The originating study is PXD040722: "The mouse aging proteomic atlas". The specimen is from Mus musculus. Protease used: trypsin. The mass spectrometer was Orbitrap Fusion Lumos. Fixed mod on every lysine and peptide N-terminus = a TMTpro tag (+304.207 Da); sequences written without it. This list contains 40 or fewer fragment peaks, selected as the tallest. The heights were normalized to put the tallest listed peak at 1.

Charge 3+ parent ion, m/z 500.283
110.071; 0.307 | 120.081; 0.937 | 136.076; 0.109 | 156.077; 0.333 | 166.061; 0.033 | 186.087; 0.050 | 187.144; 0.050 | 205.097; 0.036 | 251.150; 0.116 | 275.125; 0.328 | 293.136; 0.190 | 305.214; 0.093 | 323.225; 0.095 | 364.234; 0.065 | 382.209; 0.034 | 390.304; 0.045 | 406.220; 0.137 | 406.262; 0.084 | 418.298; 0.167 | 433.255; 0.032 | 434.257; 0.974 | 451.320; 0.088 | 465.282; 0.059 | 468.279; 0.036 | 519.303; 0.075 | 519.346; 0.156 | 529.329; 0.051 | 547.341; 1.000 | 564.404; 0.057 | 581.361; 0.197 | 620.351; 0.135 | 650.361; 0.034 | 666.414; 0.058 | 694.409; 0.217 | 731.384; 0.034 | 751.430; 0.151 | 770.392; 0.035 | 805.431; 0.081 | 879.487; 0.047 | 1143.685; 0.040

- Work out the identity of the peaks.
  156.077 y1
293.136 y2
406.220 y3
519.303 y4
620.351 y5
805.431 y7
434.257 b1
547.341 b2
694.409 b3
751.430 b4
879.487 b5
275.125 y2-H2O
731.384 y6-NH3
529.329 b2-H2O
406.262 a1
519.346 a2
666.414 a3
186.087 internal GQ
205.097 internal FG
251.150 internal IH
364.234 internal IIH
465.282 internal TIIH
110.071 immonium H
120.081 immonium F
305.214 whole tag

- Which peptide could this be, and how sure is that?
  1. EIFGQTIIHH (0.99)

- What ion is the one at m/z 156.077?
  The identity of the m/z 156.077 peak is y1: the last residue (H), charge 1+.

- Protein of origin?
  Electrogenic aspartate/glutamate antiporter SLC25A12, mitochondrial (Slc25a12, Q8BH59), residues 113 to 122.